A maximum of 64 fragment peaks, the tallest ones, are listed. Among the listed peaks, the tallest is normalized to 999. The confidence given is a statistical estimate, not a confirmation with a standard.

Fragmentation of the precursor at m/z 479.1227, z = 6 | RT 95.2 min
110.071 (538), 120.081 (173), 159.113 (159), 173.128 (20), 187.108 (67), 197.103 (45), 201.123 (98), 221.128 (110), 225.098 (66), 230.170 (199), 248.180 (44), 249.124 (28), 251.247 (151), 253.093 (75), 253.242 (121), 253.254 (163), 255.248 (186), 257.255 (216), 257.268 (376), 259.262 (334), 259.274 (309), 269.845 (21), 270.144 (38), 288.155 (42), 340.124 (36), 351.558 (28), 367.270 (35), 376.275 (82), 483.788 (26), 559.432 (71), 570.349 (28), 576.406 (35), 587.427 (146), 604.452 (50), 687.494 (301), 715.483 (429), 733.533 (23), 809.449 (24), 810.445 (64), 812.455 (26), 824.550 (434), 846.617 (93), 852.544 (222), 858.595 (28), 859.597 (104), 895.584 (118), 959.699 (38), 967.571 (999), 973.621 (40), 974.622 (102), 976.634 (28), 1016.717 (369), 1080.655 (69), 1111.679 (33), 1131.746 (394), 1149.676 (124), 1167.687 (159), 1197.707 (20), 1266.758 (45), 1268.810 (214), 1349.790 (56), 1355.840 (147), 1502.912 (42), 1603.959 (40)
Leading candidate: [TMT6plex]-K[TMT6plex]QHDISVTFSHDGLLK[TMT6plex]K[TMT6plex] [0.99]
Molecular formula: C119[13C]16H221N29[15N]4O34
Calculated mass: 2868.6997 Da
Precursor mass error: -2.5 ppm
Backbone bonds with an ion: 16 of 16
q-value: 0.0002
Ion assignments:
110.07 imm H
120.08 imm F
159.11 internal-SV-CO
173.13 internal-IS-CO
187.11 internal-SV
197.10 internal-SH-CO
201.12 internal-IS
221.13 internal-TF-CO
225.10 internal-SH
230.17 intact tag
249.12 internal-TF
253.09 internal-HD
270.14 internal-SVT-H2O
288.16 internal-SVT
340.12 internal-SHD
367.27 y2^2+
376.28 y1
559.43 a1
587.43 b1
687.49 a2
715.48 b2
733.53 y2
824.55 a3
846.62 y3
852.54 b3
959.70 y4
967.57 b4
1016.72 y5
1080.66 b5
1131.75 y6
1149.68 b6-H2O
1167.69 b6
1266.76 b7
1268.81 y7
1349.79 b8-H2O
1355.84 y8
1502.91 y9
1603.96 y10

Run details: Sample from Mytilus galloprovincialis. The sample: material: oocytes; multiplexed conditions: seawater control, DMSO 1.5 M, ethylene glycol 1.5 M, each cryoprotectant with flash freezing or monitored slow freezing; fraction: 7. The proteins underwent trypsin digestion. The instrument used was LTQ Orbitrap Elite.